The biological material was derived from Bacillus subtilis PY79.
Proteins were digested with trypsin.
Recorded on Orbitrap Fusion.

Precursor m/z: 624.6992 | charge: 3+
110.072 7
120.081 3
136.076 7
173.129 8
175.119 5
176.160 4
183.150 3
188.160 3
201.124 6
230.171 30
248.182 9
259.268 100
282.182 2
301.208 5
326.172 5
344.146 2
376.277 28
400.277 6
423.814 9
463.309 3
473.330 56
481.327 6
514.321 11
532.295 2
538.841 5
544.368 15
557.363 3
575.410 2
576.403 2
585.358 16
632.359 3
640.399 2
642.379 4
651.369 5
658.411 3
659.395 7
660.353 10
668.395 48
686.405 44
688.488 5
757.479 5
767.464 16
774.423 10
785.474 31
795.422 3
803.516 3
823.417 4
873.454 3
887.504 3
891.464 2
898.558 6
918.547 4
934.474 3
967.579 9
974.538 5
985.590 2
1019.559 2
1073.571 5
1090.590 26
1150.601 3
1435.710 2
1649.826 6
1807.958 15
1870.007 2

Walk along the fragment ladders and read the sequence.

Precursor neutral mass is 1871.076 Da (m/z 624.6992, charge state 3+).

From a start of water plus a proton (19.018), the y ions read from the C-terminal end:
y1 376.277: +357.259 = K(+229.16)
y2 473.330: +97.053 = P
y3 544.368: +71.038 = A
y4 659.395: +115.027 = D
y5 774.423: +115.028 = D
y6 887.504: +113.081 = L/I
y7 974.538: +87.034 = S
Gap between the last y ion and the whole peptide (MH+): 897.55 = a gap (residues unknown)

Here is the b series, read from the N-terminus and starting from a proton (1.007):
b1 301.208: +300.201 = A with the terminal +229.16
b2 400.277: +99.069 = V
b3 514.321: +114.044 = N
b4 585.358: +71.037 = A
b5 686.405: +101.047 = T
b6 785.474: +99.069 = V
b7 898.558: +113.084 = L/I
b8 985.590: +87.032 = S

The spectrum is assigned to (tmt)-AVNATVISLDDAPK(tmt), calculated mass 1871.077 Da. These steps cannot tell L from I.

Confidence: firm
Peaks accounted for:
173.129 → int(TV-CO)
201.124 → int(TV)
230.171 → cleaved tag
301.208 → b1
344.146 → int(LDD)
376.277 → y1
400.277 → b2
473.330 → y2
514.321 → b3
544.368 → y3
557.363 → a4
585.358 → b4
658.411 → a5
659.395 → y4
668.395 → b5-H2O
686.405 → b5
757.479 → a6
767.464 → b6-H2O
774.423 → y5
785.474 → b6
887.504 → y6
898.558 → b7
967.579 → b8-H2O
974.538 → y7
985.590 → b8